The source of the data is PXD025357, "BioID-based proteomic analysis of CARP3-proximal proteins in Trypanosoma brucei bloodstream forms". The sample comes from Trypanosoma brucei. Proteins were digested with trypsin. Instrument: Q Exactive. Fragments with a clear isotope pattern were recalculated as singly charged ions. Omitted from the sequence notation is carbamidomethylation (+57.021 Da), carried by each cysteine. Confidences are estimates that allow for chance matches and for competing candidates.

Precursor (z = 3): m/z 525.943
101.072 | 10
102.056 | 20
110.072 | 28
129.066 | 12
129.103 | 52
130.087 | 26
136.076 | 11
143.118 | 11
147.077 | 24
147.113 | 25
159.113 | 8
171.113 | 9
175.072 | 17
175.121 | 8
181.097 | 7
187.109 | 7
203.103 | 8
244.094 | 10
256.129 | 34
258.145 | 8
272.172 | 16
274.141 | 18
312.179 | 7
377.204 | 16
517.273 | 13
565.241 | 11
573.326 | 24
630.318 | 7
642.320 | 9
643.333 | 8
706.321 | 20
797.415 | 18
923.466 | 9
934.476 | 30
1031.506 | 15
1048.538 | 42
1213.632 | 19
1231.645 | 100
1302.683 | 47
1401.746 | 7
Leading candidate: SSVAPTVHSHPVTEK (confidence 99%)
Modified residues: none
Formula: C68H110N20O23
Calculated monoisotopic mass: 1574.8053 Da
Bond coverage: 9 of 14
Organism: Trypanosoma brucei
Measured neutral mass: 1574.807 Da
Order not fixed by the main ion series: P5-T6, S9-H10, P11-V12, T13-E14
Fragment annotation: {"102.056": "Imm-E", "110.072": "Imm-H", "129.103": "y1-H2O+", "130.087": "y1-NH3+", "143.118": "int. VA-CO", "147.077": "a2+", "147.113": "y1+", "159.113": "int. SV-CO", "171.113": "int. VA", "175.072": "b2+", "187.109": "int. SV", "256.129": "b3-H2O+", "258.145": "y2-H2O+", "274.141": "b3+", "377.204": "y3+", "517.273": "y9++", "573.326": "y5+", "643.333": "y12-NH3++", "797.415": "y7+", "934.476": "y8+", "1213.632": "y11-H2O+", "1231.645": "y11+", "1302.683": "y12+", "1401.746": "y13+"}